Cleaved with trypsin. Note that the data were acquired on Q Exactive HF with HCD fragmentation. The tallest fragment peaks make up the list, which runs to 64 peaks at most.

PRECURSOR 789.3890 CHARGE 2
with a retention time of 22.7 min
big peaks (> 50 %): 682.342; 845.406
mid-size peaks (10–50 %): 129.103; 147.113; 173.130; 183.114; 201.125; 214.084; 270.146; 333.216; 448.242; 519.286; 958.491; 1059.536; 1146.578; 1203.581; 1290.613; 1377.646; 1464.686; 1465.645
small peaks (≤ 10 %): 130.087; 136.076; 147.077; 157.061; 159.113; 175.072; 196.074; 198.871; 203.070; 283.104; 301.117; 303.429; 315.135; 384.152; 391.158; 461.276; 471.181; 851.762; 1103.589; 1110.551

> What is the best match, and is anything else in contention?
ISSSGSTIYYADSVK
Confidence in the match: 0.99

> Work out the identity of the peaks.
129.103 is y1-18 | 130.087 is y1-17 | 136.076 is immonium Y | 147.077 is int SS-28 | 147.113 is y1 | 157.061 is int SS-18 | 173.130 is a2 | 175.072 is int SS | 183.114 is b2-18 | 201.125 is b2 | 270.146 is b3-18 | 333.216 is y3 | 448.242 is y4 | 519.286 is y5 | 682.342 is y6 | 845.406 is y7 | 958.491 is y8 | 1059.536 is y9 | 1146.578 is y10 | 1203.581 is y11 | 1290.613 is y12 | 1377.646 is y13 | 1464.686 is y14

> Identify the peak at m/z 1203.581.
m/z 1203.581 is due to y11, that is, the last 11 residues (GSTIYYADSVK), charge 1+.

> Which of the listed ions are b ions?
b2.

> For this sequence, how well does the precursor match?
Using the theoretical m/z of 789.3883, one obtains an error of +0.9 ppm.